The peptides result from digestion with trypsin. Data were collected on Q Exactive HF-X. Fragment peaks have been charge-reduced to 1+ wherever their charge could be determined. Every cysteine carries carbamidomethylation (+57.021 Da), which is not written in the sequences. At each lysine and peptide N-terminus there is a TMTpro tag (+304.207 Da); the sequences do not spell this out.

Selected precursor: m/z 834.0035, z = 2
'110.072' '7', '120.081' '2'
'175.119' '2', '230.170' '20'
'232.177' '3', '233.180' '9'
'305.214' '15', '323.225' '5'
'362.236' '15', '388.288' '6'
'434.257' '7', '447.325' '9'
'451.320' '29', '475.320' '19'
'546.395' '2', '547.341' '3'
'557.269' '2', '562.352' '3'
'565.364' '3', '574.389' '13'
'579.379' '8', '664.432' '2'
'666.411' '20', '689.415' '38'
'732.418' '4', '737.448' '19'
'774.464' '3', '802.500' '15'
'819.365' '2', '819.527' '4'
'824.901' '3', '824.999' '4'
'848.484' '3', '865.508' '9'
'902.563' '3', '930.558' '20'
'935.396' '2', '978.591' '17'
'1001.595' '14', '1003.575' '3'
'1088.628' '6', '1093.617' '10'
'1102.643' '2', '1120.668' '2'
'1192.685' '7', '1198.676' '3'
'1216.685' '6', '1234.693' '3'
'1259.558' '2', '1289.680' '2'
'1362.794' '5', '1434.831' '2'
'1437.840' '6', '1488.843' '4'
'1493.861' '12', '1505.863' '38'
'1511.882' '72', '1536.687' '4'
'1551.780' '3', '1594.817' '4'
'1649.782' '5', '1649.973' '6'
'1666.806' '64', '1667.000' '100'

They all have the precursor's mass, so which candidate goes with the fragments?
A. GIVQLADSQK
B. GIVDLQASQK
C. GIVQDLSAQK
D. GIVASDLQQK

Pick B, GIVDLQASQK.

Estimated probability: 99%
Fragment matches:
tag ion	305.21
b1+	362.24
a2+	447.33
y1+	451.32
b2+	475.32
a3+	546.40
y2-NH3+	562.35
b3+	574.39
y2+	579.38
y3+	666.41
b4+	689.42
y4+	737.45
b5+	802.50
parent-H2O++	825.00
y5-NH3+	848.48
y5+	865.51
a6+	902.56
b6+	930.56
y6+	978.59
b7+	1001.60
b8+	1088.63
y7+	1093.62
y8+	1192.69
b9-H2O+	1198.68
b9+	1216.69
parent+	1667.00